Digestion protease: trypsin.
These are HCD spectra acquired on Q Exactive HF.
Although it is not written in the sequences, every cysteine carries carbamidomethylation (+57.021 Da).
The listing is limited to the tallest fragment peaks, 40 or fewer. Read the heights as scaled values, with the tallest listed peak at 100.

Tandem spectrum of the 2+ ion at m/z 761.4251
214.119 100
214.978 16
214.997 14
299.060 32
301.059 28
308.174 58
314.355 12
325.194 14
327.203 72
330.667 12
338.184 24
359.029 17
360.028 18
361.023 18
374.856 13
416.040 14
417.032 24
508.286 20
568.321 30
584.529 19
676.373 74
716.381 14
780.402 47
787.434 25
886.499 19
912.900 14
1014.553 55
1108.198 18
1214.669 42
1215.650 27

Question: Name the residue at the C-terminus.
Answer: R (arginine).

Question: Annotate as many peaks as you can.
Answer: b3+ (308.174) | b4+ (508.286) | y11++ (676.373) | y6+ (716.381) | y7+ (787.434) | y8+ (886.499) | y9+ (1014.553) | y10+ (1214.669) | b11-NH3+ (1215.650)

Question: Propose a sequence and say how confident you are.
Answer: VAHK[+72.0211]QVAAELLDR (very likely, 90%)

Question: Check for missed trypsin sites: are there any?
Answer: No missed cleavages.

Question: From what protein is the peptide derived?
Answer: Protein FRA10AC1 (FRA10AC1, Q70Z53), residues 46 to 58.